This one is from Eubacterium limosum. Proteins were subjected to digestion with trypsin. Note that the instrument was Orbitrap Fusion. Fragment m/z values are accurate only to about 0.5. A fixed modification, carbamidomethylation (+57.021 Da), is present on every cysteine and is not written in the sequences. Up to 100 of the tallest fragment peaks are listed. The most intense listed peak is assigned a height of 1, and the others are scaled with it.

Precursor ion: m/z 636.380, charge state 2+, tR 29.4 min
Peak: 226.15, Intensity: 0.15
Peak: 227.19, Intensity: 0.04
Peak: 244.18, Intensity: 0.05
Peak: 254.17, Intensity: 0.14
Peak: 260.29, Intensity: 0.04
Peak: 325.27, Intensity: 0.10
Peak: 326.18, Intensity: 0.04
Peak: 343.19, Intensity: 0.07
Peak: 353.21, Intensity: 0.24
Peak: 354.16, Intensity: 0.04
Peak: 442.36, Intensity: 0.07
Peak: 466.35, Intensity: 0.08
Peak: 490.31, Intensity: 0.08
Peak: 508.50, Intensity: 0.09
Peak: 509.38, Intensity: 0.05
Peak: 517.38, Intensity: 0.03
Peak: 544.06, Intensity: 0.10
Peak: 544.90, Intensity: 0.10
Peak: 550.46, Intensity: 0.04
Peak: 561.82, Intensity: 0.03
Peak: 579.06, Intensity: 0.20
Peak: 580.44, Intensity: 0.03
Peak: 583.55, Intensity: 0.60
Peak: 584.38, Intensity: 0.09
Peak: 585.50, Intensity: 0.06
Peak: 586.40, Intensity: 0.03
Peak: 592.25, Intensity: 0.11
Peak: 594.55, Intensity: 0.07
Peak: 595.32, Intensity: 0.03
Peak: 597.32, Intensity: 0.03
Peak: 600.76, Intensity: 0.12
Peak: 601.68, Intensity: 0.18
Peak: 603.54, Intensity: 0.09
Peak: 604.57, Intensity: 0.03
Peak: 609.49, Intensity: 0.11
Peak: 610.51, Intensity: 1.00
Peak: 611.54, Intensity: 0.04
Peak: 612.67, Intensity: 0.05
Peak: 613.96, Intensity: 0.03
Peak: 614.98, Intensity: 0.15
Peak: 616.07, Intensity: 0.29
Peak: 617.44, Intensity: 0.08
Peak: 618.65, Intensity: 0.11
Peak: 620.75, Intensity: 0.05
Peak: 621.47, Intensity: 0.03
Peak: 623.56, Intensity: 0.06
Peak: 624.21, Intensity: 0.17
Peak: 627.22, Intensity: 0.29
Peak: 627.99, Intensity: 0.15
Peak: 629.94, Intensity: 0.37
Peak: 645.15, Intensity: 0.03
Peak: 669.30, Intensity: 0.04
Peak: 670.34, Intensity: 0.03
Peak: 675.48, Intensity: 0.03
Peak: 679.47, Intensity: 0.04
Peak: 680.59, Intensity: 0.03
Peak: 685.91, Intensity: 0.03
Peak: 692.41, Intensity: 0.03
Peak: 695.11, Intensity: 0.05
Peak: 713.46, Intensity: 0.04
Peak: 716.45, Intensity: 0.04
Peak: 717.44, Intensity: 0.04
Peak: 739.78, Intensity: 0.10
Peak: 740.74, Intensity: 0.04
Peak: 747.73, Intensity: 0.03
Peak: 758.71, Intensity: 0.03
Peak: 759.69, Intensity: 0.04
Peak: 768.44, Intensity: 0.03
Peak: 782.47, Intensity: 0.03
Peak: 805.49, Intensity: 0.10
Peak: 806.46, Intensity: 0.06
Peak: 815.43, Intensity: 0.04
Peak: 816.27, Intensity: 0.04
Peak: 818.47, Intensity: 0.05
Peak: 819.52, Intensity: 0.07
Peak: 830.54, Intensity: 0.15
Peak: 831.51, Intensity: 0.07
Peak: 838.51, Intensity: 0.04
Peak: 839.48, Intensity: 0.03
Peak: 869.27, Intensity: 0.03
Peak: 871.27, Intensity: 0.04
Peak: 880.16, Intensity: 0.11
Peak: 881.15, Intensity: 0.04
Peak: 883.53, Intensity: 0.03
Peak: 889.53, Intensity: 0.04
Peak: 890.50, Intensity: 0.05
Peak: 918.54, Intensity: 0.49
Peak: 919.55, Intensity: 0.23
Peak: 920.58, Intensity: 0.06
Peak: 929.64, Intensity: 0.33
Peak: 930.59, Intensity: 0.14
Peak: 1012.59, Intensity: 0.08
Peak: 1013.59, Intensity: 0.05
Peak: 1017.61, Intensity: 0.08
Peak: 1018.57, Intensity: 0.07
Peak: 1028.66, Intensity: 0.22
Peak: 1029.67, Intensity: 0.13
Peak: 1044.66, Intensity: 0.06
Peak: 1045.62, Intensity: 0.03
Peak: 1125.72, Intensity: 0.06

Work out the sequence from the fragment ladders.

Given a precursor m/z of 636.380 and a charge of 2+, the neutral mass equals 1270.745 Da.

Take water plus a proton (19.018) as the start and read the y series from the C-terminus:
y2 260.29: +241.27 = possibly K/Q + L/I (order not shown)
y4 490.31: +230.02 = possibly D + D, or E + T, or M + V (order not shown)
y5 603.54: +113.23 = L/I
y6 716.45: +112.91 = L/I
y7 830.54: +114.09 = N
y8 929.64: +99.10 = V
y9 1028.66: +99.02 = V
How far from the last y ion to MH+? 243.09 = possibly D + K/Q, or E + N, or G + W, or R + S (order not shown)

From a start of one proton (1.007), the b ions read from the N-terminal end:
b2 244.18: +243.17 = possibly D + K/Q, or E + N, or G + W, or R + S (order not shown)
b3 343.19: +99.01 = V
b4 442.36: +99.17 = V
b6 669.30: +226.94 = possibly A + R, or K/Q + V, or L/I + N (order not shown)
b7 782.47: +113.17 = L/I
b8 883.53: +101.06 = T
b9 1012.59: +129.06 = E
b10 1125.72: +113.13 = L/I
MH+ less water exceeds the last b ion by 128.02, corresponding to K/Q

These singly charged ions give only part of the sequence: (243.17 Da)VVNLLTEL(K/Q). L = Leu or Ile.

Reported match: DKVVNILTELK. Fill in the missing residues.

Gap 243.17 -> DK (243.122)
Calculated mass 1270.750 Da; observed 1270.745 Da.

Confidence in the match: 0.99
Matched peaks: 260.29 is y2, 490.31 is y4, 603.54 is y5, 716.45 is y6, 830.54 is y7, 929.64 is y8, 1028.66 is y9, 579.06 is y10^2, 244.18 is b2, 343.19 is b3, 442.36 is b4, 669.30 is b6, 782.47 is b7, 883.53 is b8, 1012.59 is b9, 1125.72 is b10, 226.15 is b2-H2O, 325.27 is b3-H2O, 627.22 is precursor-H2O^2, 604.57 is y5 M+1, 831.51 is y7 M+1, 930.59 is y8 M+1, 1013.59 is b9 M+1, 1029.67 is y9 M+1